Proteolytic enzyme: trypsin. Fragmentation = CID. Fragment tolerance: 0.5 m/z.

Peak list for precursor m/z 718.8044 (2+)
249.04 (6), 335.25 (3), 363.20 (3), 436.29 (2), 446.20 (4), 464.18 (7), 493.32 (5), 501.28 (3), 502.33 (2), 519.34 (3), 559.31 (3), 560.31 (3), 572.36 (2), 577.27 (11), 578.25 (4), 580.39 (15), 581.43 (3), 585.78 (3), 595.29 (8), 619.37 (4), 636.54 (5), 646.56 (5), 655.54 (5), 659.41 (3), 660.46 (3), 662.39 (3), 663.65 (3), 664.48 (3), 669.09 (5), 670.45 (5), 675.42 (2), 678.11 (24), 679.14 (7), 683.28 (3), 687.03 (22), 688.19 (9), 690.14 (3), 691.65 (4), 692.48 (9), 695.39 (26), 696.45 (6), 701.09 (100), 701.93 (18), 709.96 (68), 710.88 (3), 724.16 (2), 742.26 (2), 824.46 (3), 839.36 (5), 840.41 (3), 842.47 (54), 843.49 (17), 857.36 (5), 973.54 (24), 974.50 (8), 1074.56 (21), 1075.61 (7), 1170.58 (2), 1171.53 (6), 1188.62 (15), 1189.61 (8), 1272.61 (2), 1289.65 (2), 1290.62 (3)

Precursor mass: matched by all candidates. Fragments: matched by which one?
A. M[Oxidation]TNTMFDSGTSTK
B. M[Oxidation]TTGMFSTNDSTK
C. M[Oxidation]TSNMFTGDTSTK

Best fit: A

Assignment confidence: confident
Assigned peaks: b_2 249.04; b_3 363.20; b_4-H2O 446.20; b_4 464.18; y_5 493.32; b_5-H2O 577.27; y_6 580.39; y_6 isotope 581.43; b_5 595.29; y_7 695.39; y_7 isotope 696.45; precursor-H2O++ 709.96; b_6 742.26; y_8-H2O 824.46; b_7-H2O 839.36; y_8 842.47; y_8 isotope 843.49; b_7 857.36; y_9 973.54; y_9 isotope 974.50; y_10 1074.56; y_10 isotope 1075.61; y_11-H2O 1170.58; y_11 1188.62; y_12 1289.65; b_12 1290.62